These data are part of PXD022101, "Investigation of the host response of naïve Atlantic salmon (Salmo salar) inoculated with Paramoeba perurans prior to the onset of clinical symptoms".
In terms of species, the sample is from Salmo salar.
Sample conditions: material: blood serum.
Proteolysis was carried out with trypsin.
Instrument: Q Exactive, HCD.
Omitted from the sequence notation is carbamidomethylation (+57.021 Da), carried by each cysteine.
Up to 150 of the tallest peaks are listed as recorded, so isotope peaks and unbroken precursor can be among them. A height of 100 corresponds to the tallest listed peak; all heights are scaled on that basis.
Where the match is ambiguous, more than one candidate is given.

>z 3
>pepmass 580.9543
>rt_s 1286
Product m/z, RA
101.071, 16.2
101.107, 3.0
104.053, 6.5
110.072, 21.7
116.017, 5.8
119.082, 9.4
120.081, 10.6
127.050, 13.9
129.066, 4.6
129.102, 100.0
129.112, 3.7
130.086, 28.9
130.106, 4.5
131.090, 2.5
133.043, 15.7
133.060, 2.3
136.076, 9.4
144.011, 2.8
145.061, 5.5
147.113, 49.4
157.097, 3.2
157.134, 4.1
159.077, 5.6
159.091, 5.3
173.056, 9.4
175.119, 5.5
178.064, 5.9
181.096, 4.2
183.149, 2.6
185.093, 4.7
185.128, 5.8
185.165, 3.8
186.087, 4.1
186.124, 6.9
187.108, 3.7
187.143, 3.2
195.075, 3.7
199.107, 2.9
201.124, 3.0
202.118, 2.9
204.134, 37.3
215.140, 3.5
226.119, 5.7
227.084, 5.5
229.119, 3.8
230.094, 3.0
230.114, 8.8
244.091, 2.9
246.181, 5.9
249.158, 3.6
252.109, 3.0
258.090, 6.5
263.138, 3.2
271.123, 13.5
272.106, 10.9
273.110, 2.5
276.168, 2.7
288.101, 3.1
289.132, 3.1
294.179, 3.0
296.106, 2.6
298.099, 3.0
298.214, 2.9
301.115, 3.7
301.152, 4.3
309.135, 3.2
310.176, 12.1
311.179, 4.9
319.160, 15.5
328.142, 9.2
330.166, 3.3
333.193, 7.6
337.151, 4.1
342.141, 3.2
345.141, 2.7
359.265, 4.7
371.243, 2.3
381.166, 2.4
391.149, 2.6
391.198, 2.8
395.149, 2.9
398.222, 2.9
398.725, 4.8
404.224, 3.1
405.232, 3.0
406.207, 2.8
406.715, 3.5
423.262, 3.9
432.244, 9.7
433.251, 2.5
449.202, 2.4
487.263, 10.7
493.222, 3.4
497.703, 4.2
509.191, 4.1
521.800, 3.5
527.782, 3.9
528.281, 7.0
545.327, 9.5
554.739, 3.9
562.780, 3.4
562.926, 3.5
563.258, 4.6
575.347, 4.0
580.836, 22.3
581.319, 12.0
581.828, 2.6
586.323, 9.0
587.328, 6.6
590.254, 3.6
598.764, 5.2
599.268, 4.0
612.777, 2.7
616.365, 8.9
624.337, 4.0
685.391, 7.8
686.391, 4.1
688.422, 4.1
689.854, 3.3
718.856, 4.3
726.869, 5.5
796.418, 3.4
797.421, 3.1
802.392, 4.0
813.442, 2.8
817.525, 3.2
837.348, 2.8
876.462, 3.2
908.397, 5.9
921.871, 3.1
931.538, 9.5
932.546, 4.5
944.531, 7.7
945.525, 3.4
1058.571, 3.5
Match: CKPCHNGGTLALLDGK
Estimated probability: 99%
Molecular formula: C72H121N23O23S2; Error: -2.1 ppm; Cleavages seen: 9 of 15; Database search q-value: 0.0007; Measured neutral mass: 1739.841 Da; Order not shown by the fragments: C1-K2, P3-H5, G7-L10
Explained peaks:
* 101.107 = imm. K
* 110.072 = imm. H
* 129.102 = y1-H2O
* 130.086 = y1-NH3
* 130.106 = y1-H2O iso1
* 131.090 = y1-NH3 iso1
* 133.043 = a1
* 147.113 = y1
* 186.124 = y2-H2O
* 187.108 = y2-NH3
* 204.134 = y2
* 271.123 = b2-H2O
* 272.106 = b2-NH3
* 273.110 = b2-NH3 iso1
* 289.132 = b2
* 298.214 = int. LAL
* 301.152 = y3-H2O
* 319.160 = y3
* 342.141 = b5²⁺
* 395.149 = int. PCH
* 432.244 = y4
* 433.251 = y4 iso1
* 497.703 = b9-H2O²⁺
* 509.191 = int. PCHN
* 545.327 = y5
* 554.739 = b10-NH3²⁺
* 590.254 = b11-NH3²⁺
* 598.764 = b11²⁺
* 599.268 = b11²⁺ iso1
* 616.365 = y6
* 726.869 = y14²⁺
* 944.531 = y10
Looks chimeric with: TQDKITDIVK [z=2] - b2 230.114, y2 246.181, b3 345.141, y3 359.265, y6 688.422, b7 802.392, y8 931.538